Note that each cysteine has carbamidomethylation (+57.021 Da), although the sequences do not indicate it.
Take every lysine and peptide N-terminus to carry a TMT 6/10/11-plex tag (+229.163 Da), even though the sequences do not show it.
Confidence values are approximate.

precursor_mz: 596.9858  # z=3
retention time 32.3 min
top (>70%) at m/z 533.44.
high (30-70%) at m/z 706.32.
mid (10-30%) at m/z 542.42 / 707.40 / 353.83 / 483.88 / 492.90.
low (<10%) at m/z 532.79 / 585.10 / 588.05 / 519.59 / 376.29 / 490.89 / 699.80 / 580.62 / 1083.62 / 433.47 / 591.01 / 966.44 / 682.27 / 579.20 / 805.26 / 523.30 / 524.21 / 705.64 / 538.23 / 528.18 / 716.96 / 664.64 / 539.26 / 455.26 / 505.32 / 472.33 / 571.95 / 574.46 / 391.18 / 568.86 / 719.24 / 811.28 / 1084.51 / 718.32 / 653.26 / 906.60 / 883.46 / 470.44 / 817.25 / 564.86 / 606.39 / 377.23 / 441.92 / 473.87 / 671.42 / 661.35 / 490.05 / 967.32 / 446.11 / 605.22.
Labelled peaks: y6 706.32, y6 2+ 353.83, y7 805.26, b8 2+ 492.90, b9 1083.62, b9 2+ 542.42, b12 2+ 699.80, b8-H2O 966.44, b8-H2O 2+ 483.88, b9-H2O 2+ 533.44, y6 isotope 707.40, b8-H2O isotope 967.32, b9 isotope 1084.51
Candidates: {"PASPATETVPAFSER": 0.90}
Formula: C76[13C]4H126N19[15N]O26 | Error: +5.5 ppm | Bond coverage: 3 of 14 | Protein match: Staphylococcal nuclease domain-containing protein 1 (SND1, Q7KZF4) | Protein positions: 424-438 | Organism: Homo sapiens | Neutral mass: 1787.936 Da | Order not shown by the fragments: P1-T8, P10-F12, S13-R15

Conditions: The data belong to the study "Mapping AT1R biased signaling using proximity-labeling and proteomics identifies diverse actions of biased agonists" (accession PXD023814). The analysed material came from Homo sapiens. Experimental condition: material: cells (streptavidin-enriched proximity-labeled proteins); genotype: doxycycline-inducible AT1R-APEX overexpression; extract: biotin-streptavidin enrichment; method: TMT multiplexed labeling, Orbitrap. Proteolysis: trypsin. The experiment used CID for fragmentation. Fragment m/z values are accurate only to about 0.5.